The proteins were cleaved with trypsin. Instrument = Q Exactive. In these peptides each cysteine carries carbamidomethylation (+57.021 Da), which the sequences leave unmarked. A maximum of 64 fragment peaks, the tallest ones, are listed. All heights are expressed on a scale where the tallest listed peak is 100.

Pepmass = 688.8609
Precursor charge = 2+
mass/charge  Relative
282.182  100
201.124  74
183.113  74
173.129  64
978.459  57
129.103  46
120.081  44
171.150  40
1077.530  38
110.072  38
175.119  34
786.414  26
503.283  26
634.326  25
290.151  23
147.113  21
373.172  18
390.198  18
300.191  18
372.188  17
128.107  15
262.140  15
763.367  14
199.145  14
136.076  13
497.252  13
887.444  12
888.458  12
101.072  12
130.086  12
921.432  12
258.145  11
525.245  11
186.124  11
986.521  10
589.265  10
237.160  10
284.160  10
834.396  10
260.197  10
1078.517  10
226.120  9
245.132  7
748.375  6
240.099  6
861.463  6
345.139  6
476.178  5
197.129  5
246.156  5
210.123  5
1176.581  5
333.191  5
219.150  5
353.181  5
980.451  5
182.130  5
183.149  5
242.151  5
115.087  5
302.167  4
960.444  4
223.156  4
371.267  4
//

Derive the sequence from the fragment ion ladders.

The precursor at m/z 688.8609, charge 2+, has a neutral mass of 1375.707 Da.

Reading from the C-terminal end, the y series starts at water plus a proton (19.018):
y1 147.113: +128.095 = K
y2 262.140: +115.027 = D
y3 390.198: +128.058 = Q
y4 503.283: +113.085 = L/I
y5 634.326: +131.043 = M
y6 763.367: +129.041 = E
y7 834.396: +71.029 = A
y8 921.432: +87.036 = S
y9 978.459: +57.027 = G
y10 1077.530: +99.071 = V
y11 1176.581: +99.051 = V
Final y -> MH+: 200.13 = a mass that would fit L/I + S, or T + V

With a proton (1.007) as the starting point, the b ladder from the N-terminus reads:
b2 201.124: +200.117 = a mass that would fit L/I + S, or T + V
b3 300.191: +99.067 = V

Partial sequence: [200.117 Da]VVGSAEMLQDK. I and L are not distinguished.

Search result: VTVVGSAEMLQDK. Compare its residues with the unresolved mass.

VT accounts for the 200.117 gap (calc. 200.116).
The peptide's calculated mass is 1375.702 Da.

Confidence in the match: 0.99
Interpreted peaks:
| m/z | ion |
|---|---|
| 147.11 | y1 +K |
| 262.14 | y2 +D |
| 390.20 | y3 +Q |
| 503.28 | y4 +L |
| 634.33 | y5 +M |
| 763.37 | y6 +E |
| 834.40 | y7 +A |
| 921.43 | y8 +S |
| 978.46 | y9 +G |
| 1077.53 | y10 +V |
| 1176.58 | y11 +V |
| 201.12 | b2 +VT |
| 300.19 | b3 +V |
| 129.10 | y1-H2O |
| 130.09 | y1-NH3 |
| 372.19 | y3-H2O |
| 373.17 | y3-NH3 |
| 960.44 | y9-H2O |
| 183.11 | b2-H2O |
| 282.18 | b3-H2O |
| 173.13 | a2 |
| 171.15 | internal VV-CO |
| 199.15 | internal VV |
| 242.15 | internal LQ |
| 245.13 | internal ML |
| 345.14 | internal GSAE |
| 101.07 | Q immonium |